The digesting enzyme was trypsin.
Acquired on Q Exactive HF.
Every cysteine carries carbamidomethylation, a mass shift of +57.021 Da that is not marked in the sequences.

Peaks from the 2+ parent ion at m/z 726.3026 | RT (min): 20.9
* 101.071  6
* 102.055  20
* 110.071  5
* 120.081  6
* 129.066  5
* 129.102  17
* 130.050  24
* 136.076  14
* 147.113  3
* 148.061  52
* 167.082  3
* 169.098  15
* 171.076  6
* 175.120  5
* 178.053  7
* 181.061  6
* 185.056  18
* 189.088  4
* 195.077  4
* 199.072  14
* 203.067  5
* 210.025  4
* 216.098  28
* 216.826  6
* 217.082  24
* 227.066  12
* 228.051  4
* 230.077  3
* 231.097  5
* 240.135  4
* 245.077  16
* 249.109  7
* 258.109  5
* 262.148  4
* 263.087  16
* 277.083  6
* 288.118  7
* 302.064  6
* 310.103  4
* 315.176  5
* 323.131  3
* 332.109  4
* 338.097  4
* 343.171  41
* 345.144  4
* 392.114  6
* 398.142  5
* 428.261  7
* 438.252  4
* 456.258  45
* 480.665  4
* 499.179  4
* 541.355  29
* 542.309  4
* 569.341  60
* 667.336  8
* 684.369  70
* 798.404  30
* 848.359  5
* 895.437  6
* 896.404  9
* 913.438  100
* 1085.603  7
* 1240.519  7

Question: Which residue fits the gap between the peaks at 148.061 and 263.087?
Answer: Observed difference: 115.026. Matching residue: aspartate (D). Residue mass: 115.027.

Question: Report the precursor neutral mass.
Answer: Multiplying (m/z − 1.00728) by 2 gives a neutral mass of 1450.591 Da.

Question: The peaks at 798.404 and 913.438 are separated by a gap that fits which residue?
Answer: The gap equals 115.034 and corresponds to aspartate (D), which has a residue mass of 115.027.

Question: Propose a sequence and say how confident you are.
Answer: RGEIIDNDM(ox)EDE
Confidence in the match: 99%

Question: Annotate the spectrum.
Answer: b8 913.438, b6 684.369, b5 569.341, y1 148.061, b4 456.258, b3 343.171, b7 798.404, y1-H2O 130.050, imm E 102.055, y2 263.087, y2-H2O 245.077, b8-NH3 896.404, b6-NH3 667.336, a4 428.261, int. DM(ox)E 392.114, int. M(ox)E 277.083, a3 315.176, int. DN 230.077

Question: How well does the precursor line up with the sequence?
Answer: Calculated m/z 726.3014 implies an error of +1.7 ppm.

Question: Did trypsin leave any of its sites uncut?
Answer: Yes: after R1 (1 in all).

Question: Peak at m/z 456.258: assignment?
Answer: The annotation at m/z 456.258 is b4, which stands for the first 4 residues (RGEI), charge 1+.

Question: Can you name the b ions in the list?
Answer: b3, b4, b5, b6, b7 and b8.